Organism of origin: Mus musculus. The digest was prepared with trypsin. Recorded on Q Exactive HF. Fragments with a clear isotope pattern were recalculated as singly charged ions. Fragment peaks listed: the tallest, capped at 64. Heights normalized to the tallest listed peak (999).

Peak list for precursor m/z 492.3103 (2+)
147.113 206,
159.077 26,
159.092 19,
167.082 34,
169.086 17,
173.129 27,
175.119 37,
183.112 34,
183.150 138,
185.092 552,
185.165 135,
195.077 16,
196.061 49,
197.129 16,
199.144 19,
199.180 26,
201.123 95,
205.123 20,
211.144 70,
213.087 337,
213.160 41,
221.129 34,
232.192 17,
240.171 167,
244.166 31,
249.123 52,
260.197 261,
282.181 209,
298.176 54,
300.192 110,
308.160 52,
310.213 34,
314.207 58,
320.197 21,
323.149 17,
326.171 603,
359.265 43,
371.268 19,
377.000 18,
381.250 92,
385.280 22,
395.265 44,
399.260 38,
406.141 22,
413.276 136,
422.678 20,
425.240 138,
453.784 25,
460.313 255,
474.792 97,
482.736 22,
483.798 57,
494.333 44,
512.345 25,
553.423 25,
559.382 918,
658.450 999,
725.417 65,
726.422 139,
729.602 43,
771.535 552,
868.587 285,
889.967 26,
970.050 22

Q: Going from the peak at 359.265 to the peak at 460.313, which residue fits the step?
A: Peak-to-peak difference 101.048; matches threonine (T), residue mass 101.048.

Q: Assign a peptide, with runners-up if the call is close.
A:
1. DPLVVTVLK [firm, 99%]

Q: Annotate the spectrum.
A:
147.11 → y1
173.13 → internal VT-CO
183.11 → internal VT-H2O
183.15 → internal PL-CO
185.09 → a2
185.17 → internal LV-CO
195.08 → b2-H2O
199.14 → internal VV
201.12 → internal VT
211.14 → internal PL
213.09 → b2
213.16 → internal LV
260.20 → y2
282.18 → internal VVT-H2O
298.18 → a3
300.19 → internal VVT
308.16 → b3-H2O
310.21 → internal PLV
314.21 → internal TVL
326.17 → b3
359.27 → y3
399.26 → internal VVTV
413.28 → internal LVVT
425.24 → b4
460.31 → y4
483.80 → parent-NH3 2+
559.38 → y5
658.45 → y6
771.54 → y7
868.59 → y8

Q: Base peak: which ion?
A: The signal at m/z 658.450 corresponds to y6, namely the last 6 residues (VVTVLK), charge 1+.

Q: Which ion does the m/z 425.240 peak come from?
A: Ion: b4. m/z: 425.240. Corresponds to the first 4 residues (DPLV), charge 1+.